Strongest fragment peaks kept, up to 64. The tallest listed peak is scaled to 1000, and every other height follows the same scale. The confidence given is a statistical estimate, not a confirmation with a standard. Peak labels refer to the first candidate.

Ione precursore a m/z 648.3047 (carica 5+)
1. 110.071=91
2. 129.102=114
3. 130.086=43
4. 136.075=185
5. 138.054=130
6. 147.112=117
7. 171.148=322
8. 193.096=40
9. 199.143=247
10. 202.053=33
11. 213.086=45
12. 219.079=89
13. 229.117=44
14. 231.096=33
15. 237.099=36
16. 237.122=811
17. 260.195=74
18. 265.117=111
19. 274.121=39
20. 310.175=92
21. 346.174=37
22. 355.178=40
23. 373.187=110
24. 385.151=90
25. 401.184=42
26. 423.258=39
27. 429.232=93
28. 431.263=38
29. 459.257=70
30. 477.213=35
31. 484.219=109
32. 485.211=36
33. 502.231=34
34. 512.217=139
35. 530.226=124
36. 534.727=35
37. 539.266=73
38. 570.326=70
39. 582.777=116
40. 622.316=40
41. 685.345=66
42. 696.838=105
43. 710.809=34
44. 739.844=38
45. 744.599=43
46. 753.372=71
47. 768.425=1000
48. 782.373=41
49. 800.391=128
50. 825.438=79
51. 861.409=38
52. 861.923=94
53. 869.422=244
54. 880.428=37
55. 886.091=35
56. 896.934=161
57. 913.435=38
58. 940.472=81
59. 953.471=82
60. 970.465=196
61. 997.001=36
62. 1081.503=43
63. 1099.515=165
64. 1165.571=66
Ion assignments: 147.112 y1 +K | 260.195 y2 +I | 768.425 y6 | 825.438 y7 +G | 940.472 y8 +D | 539.266 y9^2 +H | 582.777 y10^2 +S | 696.838 y12^2 +VE | 753.372 y13^2 +L | 861.409 y15^2 +SE | 896.934 y16^2 +A | 953.471 y17^2 +L | 997.001 y18^2 +S | 782.373 y22^3 | 886.091 y25^3 +SSH | 265.117 b2 +TY | 129.102 y1-18 | 130.086 y1-17 | 237.122 a2 | 219.079 AM(ox) internal | 229.117 VE internal | 429.232 SELV internal | 110.071 Imm-H | 136.075 Imm-Y
Best hit: TYAM(ox)VSSHSAGHSLASELVESHDGHEEIIK
Reliability: 0.99
Error: -5.3 ppm
Share of listed intensity explained: 53%
Protein match: Tuftelin (TUFT1, Q9NNX1)
Position in protein: 50-79
Species: Homo sapiens
Neutral mass: 3236.487 Da
Residues the ladder does not order: T1-Y2, A3-V5, S6-H8, S9-H12, S16-E17, V19-E20, H25-I28

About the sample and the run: In terms of species, the sample is from Homo sapiens. Proteins were digested with trypsin. The fragmentation method was HCD.